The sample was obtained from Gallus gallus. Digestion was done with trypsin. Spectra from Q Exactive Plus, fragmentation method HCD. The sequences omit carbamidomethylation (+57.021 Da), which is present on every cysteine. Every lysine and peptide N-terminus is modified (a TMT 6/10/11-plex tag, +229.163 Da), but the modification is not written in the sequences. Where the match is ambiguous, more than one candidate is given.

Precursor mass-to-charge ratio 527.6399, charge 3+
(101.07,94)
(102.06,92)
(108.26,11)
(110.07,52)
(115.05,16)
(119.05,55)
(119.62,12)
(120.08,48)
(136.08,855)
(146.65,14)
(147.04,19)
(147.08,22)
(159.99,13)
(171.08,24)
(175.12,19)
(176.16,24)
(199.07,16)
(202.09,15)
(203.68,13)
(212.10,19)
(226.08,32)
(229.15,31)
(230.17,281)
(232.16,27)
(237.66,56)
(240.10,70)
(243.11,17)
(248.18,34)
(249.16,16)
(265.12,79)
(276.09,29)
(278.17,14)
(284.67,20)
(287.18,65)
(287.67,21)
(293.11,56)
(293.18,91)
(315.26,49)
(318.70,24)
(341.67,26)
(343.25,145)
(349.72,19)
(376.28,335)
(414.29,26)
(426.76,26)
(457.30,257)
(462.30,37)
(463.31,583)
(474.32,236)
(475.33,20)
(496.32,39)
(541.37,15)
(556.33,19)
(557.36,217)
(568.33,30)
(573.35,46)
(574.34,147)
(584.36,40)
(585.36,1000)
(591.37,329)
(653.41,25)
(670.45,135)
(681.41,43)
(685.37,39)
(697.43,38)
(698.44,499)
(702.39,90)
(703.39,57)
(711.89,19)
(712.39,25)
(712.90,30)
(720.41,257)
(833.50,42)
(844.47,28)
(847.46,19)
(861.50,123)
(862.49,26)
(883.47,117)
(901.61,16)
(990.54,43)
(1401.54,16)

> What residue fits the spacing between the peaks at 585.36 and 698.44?
Here the gap is 113.08, a match for leucine or isoleucine (L/I) with its residue mass of 113.08.

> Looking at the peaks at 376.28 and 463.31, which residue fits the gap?
The gap is 87.03, which matches serine (S), residue mass 87.03.

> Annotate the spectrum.
376.28  y1
463.31  y2
232.16  y2^2
591.37  y3
720.41  y4
883.47  y5
343.25  b1
457.30  b2
585.36  b3
698.44  b4
861.50  b5
990.54  b6
573.35  y3-H2O
574.34  y3-NH3
287.18  y3-H2O^2
287.67  y3-NH3^2
702.39  y4-H2O
703.39  y4-NH3
568.33  b3-NH3
681.41  b4-NH3
315.26  a1
557.36  a3
670.45  a4
833.50  a5
243.11  internal-NQ
265.12  internal-YE-CO
293.11  internal-YE
101.07  immonium Q
102.06  immonium E
136.08  immonium Y
230.17  intact tag

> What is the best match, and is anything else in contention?
INQLYEQSK (firm)

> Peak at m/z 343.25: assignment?
m/z 343.25 corresponds to b1, i.e. the first residue (I), charge 1+.

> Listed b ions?
b1, b2, b3, b4, b5 and b6.

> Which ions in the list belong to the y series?
y1, y2, y3, y4 and y5.